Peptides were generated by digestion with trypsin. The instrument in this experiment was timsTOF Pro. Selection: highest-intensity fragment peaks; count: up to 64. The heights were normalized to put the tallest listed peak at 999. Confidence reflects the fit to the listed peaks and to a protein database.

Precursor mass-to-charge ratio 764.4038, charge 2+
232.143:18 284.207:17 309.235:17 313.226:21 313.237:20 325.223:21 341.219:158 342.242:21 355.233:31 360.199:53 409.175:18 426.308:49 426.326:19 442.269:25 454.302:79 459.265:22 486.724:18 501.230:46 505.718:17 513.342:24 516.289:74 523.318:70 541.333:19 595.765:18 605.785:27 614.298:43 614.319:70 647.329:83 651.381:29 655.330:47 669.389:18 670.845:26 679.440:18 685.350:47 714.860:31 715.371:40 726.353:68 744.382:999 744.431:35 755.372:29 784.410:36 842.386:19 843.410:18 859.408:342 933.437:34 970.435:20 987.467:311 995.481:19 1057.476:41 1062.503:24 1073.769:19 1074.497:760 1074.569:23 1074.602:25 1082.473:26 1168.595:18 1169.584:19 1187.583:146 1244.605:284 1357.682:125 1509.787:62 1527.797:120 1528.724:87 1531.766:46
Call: VAIGISQDPMGVQGR (99%)
Monoisotopic mass: 1526.7875 Da; Precursor error: +3.6 ppm; Matched intensity: 78%
Fragment assignments: 232.14 [y2 +GR]; 360.20 [y3 +Q]; 459.27 [y4 +V]; 516.29 [y5 +G]; 647.33 [y6 +M]; 744.38 [y7 +P]; 859.41 [y8 +D]; 987.47 [y9 +Q]; 1074.50 [y10 +S]; 1187.58 [y11 +I]; 1244.61 [y12 +G]; 1357.68 [y13 +I]; 714.86 [y14 2+ +A]; 341.22 [b4]; 454.30 [b5 +I]; 541.33 [b6 +S]; 669.39 [b7 +Q]; 1168.60 [b12]; 842.39 [y8-NH3]; 970.44 [y9-NH3]; 1057.48 [y10-NH3]; 614.30 [y12-NH3 2+]; 523.32 [b6-H2O]; 651.38 [b7-H2O]; 995.48 [b10-NH3]; 426.31 [a5]; 513.34 [a6]; 1527.80 [precursor]; 355.23 [AIGI internal]